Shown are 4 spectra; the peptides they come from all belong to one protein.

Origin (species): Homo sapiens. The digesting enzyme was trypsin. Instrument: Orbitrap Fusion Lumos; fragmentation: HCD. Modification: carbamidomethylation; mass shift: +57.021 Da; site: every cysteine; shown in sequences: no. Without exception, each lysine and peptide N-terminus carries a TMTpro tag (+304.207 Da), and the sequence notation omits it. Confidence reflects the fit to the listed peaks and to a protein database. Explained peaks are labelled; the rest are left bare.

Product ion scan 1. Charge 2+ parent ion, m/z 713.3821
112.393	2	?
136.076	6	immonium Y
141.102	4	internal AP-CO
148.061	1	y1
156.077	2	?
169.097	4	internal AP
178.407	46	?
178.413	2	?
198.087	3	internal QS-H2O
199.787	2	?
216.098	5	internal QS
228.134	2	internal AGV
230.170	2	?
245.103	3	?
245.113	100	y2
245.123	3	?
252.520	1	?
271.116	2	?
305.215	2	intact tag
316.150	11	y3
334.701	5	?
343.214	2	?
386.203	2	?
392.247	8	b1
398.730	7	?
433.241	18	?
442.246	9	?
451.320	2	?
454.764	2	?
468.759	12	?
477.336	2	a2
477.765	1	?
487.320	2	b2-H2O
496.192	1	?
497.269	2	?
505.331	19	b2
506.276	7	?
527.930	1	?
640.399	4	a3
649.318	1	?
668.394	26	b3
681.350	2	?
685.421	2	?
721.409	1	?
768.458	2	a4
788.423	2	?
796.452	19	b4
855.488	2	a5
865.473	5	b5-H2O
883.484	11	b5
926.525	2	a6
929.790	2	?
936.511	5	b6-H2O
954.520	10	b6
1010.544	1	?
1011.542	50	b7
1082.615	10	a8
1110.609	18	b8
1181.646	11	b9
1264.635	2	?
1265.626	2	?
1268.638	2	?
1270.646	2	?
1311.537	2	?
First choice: SLYQSAGVAPE (confident)

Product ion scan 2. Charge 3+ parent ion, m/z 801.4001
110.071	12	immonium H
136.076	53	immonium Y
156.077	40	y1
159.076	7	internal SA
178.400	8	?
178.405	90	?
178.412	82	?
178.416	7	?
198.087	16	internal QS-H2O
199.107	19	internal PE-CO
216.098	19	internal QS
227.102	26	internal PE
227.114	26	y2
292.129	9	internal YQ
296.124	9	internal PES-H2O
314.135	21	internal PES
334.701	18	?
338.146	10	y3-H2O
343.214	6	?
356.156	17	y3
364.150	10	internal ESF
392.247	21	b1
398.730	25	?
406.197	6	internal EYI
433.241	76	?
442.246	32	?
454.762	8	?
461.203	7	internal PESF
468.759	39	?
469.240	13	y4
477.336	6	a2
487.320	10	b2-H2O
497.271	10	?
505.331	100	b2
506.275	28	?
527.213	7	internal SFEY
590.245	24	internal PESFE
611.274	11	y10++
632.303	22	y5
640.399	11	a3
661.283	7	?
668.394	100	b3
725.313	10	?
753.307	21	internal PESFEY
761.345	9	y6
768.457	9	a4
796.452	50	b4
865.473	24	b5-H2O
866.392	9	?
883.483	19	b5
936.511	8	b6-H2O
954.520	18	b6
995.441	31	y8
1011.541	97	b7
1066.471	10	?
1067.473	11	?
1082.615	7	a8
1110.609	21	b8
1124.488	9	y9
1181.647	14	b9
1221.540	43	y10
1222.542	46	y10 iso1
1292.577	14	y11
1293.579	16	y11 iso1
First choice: SLYQSAGVAPESFEYIEAH (confident)

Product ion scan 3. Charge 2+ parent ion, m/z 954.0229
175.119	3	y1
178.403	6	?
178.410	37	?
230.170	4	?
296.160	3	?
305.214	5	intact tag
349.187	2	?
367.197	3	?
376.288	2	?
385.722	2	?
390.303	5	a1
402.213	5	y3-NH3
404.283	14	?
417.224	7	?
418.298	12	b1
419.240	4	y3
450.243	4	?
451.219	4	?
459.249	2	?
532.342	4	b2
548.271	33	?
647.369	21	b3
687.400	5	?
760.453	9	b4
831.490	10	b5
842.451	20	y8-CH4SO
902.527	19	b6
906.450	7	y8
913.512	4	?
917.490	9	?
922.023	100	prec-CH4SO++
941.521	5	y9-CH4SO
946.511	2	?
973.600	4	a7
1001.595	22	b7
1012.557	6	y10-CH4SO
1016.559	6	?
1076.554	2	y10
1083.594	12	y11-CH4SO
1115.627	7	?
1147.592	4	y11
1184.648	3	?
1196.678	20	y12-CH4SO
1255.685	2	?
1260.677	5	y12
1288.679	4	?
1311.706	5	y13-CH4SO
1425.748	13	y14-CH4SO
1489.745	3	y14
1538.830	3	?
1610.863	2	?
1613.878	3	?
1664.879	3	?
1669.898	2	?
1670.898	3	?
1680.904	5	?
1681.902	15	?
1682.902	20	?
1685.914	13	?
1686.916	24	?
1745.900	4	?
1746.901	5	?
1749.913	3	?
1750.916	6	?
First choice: LNDIAAVPATAM(+15.99)PFR (confident)

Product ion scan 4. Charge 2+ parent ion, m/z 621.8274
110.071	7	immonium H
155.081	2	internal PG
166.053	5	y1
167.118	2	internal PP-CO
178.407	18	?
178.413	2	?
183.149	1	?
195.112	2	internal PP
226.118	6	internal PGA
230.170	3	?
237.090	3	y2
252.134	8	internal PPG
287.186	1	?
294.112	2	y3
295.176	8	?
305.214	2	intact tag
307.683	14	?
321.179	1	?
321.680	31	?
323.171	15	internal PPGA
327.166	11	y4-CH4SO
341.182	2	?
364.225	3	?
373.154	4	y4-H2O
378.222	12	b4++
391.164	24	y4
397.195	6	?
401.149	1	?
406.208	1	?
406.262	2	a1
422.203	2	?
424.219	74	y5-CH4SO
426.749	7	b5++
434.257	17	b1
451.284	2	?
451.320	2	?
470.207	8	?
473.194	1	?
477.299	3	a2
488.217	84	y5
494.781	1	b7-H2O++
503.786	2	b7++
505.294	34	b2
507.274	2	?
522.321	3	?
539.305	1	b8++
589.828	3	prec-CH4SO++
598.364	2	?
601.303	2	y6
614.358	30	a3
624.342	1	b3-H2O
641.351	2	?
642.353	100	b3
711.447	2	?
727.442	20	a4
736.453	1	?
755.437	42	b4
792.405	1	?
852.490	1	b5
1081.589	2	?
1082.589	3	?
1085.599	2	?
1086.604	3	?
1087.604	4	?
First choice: EAHLPPGAM(+15.99) (confident)

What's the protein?
Fatty acid synthase (FASN, P49327).